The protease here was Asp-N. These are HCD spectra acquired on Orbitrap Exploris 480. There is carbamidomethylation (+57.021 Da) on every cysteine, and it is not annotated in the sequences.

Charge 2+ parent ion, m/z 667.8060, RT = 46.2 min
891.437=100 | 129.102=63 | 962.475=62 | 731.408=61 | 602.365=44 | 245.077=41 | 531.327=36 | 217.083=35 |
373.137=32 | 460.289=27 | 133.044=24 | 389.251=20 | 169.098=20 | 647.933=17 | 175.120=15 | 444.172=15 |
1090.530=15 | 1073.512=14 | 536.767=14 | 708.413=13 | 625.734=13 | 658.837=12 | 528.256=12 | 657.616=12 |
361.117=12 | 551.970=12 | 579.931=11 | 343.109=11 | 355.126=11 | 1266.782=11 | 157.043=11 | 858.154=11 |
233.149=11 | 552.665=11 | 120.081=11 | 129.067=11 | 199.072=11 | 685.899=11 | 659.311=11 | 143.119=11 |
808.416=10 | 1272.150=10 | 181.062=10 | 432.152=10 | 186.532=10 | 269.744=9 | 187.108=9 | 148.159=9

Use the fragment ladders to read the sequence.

The precursor sits at m/z 667.8060 with charge 2+, so the neutral mass is 1333.597 Da.

y ions: C-terminus first, starting mass water plus a proton (19.018):
y2 233.149: +214.131 = possibly L/I + T (order not shown)
y3 389.251: +156.102 = R
y4 460.289: +71.038 = A
y5 531.327: +71.038 = A
y6 602.365: +71.038 = A
y7 731.408: +129.043 = E
y8 891.437: +160.029 = C(+57.02)
y9 962.475: +71.038 = A
y10 1090.530: +128.055 = Q
Gap between the last y ion and the whole peptide (MH+): 244.07 = possibly D + E, or M(+15.99) + P (order not shown)

The b-ion series, read from the N-terminus, with a start of 1.007 (one proton):
b2 245.077: +244.070 = possibly D + E, or M(+15.99) + P (order not shown)
b3 373.137: +128.060 = Q
b4 444.172: +71.035 = A

So far the sequence reads <gap 244.070>QACEAAAR<gap 214.131>, with masses in place of the unread parts.

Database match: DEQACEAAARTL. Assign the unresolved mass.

- DE: calculated 244.070, observed 244.070
- TL: calculated 214.132, observed 214.131
The whole peptide comes to 1333.593 Da, against 1333.597 measured.

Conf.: 99%
Explained peaks:
* 133.044 = imm C(cam)
* 217.083 = a2
* 233.149 = y2
* 245.077 = b2
* 343.109 = int(ACE-H2O)
* 355.126 = b3-H2O
* 361.117 = int(ACE)
* 373.137 = b3
* 389.251 = y3
* 444.172 = b4
* 460.289 = y4
* 531.327 = y5
* 536.767 = y10-H2O++
* 602.365 = y6
* 731.408 = y7
* 891.437 = y8
* 962.475 = y9
* 1073.512 = y10-NH3
* 1090.530 = y10